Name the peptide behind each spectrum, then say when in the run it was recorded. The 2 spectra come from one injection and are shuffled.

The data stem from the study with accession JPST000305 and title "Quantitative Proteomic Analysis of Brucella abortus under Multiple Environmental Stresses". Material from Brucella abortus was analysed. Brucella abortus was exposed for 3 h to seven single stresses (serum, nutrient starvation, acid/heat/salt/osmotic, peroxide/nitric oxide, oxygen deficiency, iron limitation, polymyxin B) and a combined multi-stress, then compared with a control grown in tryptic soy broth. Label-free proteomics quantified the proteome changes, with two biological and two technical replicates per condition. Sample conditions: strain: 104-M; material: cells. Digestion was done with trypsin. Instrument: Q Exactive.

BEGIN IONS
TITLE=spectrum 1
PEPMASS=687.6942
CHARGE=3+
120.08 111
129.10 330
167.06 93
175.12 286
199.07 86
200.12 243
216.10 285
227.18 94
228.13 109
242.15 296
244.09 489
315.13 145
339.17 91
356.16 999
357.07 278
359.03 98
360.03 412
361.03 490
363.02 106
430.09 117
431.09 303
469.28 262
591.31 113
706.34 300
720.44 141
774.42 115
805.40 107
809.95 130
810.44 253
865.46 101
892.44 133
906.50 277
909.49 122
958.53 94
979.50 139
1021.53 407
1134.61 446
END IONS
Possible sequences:
* NEAQAVADKLN(deam)GESFIVVR (high)
Annotation: 175.12 (y1), 720.44 (y6), 906.50 (y8), 1021.53 (y9), 1134.61 (y10), 774.42 (y14++), 809.95 (y15++), 909.49 (y17++), 244.09 (b2), 315.13 (b3), 865.46 (y16-NH3++), 216.10 (a2), 242.15 (int(AVA)), 120.08 (imm. F)
Elution time: 59.1 minutes

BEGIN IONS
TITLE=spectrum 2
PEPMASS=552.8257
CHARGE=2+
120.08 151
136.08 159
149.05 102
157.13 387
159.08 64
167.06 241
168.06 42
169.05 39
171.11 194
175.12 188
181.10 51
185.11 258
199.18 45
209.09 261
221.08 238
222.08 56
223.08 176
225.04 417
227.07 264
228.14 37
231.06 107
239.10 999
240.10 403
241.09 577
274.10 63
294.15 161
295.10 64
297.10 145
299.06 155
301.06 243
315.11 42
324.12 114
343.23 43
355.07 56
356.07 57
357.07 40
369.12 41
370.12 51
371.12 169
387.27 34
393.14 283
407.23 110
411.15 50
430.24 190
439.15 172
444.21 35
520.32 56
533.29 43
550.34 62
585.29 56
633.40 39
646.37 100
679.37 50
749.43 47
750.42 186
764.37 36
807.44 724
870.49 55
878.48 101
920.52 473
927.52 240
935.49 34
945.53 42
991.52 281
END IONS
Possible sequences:
* AIIGAEYVLR (high)
Annotation: 175.12 (y1), 387.27 (y3), 550.34 (y4), 679.37 (y5), 750.42 (y6), 807.44 (y7), 920.52 (y8), 157.13 (a2), 136.08 (imm. Y)
Elution time: 53.9 minutes